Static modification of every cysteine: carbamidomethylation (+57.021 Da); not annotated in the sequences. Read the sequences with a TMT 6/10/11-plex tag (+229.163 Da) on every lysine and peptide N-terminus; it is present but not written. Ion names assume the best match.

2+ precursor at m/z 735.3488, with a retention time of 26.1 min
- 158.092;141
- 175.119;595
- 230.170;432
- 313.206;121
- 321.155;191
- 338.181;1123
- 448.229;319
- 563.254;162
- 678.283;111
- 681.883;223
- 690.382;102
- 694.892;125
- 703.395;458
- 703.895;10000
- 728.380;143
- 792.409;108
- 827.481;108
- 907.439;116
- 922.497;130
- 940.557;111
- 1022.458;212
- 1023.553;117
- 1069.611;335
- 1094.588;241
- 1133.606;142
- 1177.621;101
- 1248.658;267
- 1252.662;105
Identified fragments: y1-NH3 158.092, y1 175.119, whole tag 230.170, y3 448.229, y4 563.254, y5 678.283, b5 792.409, b6 907.439, b7 1022.458
Best candidate: GYINDDDWSR
Confidence: highly likely
Competing matches: nothing close
Mods: only the fixed ones
Elemental formula: C61[13C]4H93N16[15N]O22
Monoisotopic mass: 1468.6786 Da
Intensity explained: 13%
Precursor neutral mass: 1468.683 Da
Order not fixed by the main ion series: G1-D5, W8-S9

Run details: Organism of origin: Oceanidesulfovibrio marinus. Cleavage enzyme: trypsin. Spectra from Q Exactive Plus, fragmentation method HCD.